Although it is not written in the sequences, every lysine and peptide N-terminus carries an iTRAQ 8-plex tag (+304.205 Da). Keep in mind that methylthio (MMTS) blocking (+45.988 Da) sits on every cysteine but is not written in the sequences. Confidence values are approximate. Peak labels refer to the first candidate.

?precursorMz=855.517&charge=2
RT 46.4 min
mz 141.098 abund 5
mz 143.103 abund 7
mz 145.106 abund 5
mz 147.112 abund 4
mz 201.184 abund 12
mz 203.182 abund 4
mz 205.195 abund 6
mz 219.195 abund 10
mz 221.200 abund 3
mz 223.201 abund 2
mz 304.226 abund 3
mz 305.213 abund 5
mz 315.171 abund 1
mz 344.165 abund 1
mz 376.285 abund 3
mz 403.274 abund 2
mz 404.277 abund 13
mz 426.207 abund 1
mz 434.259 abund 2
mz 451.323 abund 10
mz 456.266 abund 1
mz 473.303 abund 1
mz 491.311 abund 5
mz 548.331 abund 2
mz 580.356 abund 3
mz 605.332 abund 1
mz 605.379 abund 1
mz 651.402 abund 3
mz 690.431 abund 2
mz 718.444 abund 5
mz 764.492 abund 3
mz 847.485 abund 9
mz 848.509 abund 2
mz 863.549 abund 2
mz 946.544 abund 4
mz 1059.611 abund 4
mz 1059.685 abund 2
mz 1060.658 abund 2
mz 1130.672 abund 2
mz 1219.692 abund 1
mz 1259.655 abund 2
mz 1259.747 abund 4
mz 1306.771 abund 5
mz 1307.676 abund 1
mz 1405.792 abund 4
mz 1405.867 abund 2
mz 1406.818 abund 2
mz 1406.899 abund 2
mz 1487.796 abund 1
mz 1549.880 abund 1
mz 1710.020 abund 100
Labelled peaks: 305.213 -> tag ion; 376.285 -> a1; 404.277 -> b1; 451.323 -> y1; 473.303 -> b2-H2O; 491.311 -> b2; 548.331 -> b3; 580.356 -> y2; 651.402 -> y3; 718.444 -> b5; 764.492 -> y4; 847.485 -> b6; 863.549 -> y5; 946.544 -> b7; 1130.672 -> b9; 1306.771 -> y10; 1710.020 -> prec
Call: VSGGLEVLAEK
Estimated confidence: 99%
Lower-ranked matches: nothing close
Modified residues: only the fixed ones
Matched intensity: 63%
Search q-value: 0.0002
Observed mass: 1709.019 Da

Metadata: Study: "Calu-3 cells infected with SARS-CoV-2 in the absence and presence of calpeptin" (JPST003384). The sample was sourced from Homo sapiens. Conditions of this sample: strain: Calu-3; material: cells. Digested with trypsin. Acquisition was done on TripleTOF 5600.